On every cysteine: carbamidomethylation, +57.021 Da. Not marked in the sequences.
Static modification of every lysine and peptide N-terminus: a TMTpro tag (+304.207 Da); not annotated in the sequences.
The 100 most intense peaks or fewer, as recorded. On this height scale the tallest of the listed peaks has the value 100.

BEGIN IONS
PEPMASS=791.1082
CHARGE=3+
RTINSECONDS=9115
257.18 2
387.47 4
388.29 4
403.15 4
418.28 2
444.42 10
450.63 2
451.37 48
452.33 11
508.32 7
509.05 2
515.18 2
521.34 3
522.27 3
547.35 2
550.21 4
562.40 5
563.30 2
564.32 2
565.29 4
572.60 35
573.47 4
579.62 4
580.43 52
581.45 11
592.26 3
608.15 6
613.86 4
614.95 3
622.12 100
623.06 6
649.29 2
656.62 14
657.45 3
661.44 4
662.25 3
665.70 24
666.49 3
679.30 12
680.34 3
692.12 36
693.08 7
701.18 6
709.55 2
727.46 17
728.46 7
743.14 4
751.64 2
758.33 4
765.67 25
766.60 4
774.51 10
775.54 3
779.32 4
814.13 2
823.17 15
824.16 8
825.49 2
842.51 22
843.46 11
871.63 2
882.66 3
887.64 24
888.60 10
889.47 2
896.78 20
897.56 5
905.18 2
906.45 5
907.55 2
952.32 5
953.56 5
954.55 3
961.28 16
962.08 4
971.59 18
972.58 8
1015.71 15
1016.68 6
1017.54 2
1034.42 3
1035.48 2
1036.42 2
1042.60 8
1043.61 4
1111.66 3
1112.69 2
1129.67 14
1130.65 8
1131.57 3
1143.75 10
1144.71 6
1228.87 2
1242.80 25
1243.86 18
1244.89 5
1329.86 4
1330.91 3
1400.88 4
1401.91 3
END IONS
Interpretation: LENLLQQVSAEDFEK
Confidence: 0.99
Modifications: only the fixed ones
Precursor error: +4.2 ppm
Protein: Dedicator of cytokinesis protein 8 (DOCK8, Q8NF50)
Protein positions: 210-224
Protein's organism: Homo sapiens
Observed mass: 2370.303 Da
Matched peaks: b1 (418.28), b5²⁺ (444.42), y1 (451.37), y1 M+1 (452.33), y2-H2O (562.40), y2-H2O M+1 (563.30), b7²⁺ (572.60), y2 (580.43), y2 M+1 (581.45), b8²⁺ (622.12), b9-H2O²⁺ (656.62), b3 (661.44), b9²⁺ (665.70), y9²⁺ (679.30), b10-H2O²⁺ (692.12), y3-H2O (709.55), y3 (727.46), y3 M+1 (728.46), y10²⁺ (743.14), b11²⁺ (765.67), b4 (774.51), b4 M+1 (775.54), b12²⁺ (823.17), y4 (842.51), y4 M+1 (843.46), b5 (887.64), b5 M+1 (888.60), b13²⁺ (896.78), y5-H2O (953.56), b14²⁺ (961.28), y5 (971.59), y5 M+1 (972.58), b6 (1015.71), b6 M+1 (1016.68), y6 (1042.60), y6 M+1 (1043.61), y7-H2O (1111.66), y7-H2O M+1 (1112.69), y7 (1129.67), y7 M+1 (1130.65), b7 (1143.75), b7 M+1 (1144.71), b8 (1242.80), b8 M+1 (1243.86), b9 (1329.86), b9 M+1 (1330.91), b10 (1400.88), b10 M+1 (1401.91)

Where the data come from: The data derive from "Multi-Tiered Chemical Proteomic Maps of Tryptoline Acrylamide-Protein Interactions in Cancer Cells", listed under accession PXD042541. organism=Homo sapiens. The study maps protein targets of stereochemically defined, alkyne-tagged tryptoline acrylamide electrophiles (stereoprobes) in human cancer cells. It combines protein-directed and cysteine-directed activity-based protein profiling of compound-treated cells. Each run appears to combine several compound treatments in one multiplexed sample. Sample details: strain: Ramos; material: cells. The sample was digested using trypsin. Fragmentation type: CID. Fragment m/z values are accurate only to about 0.5.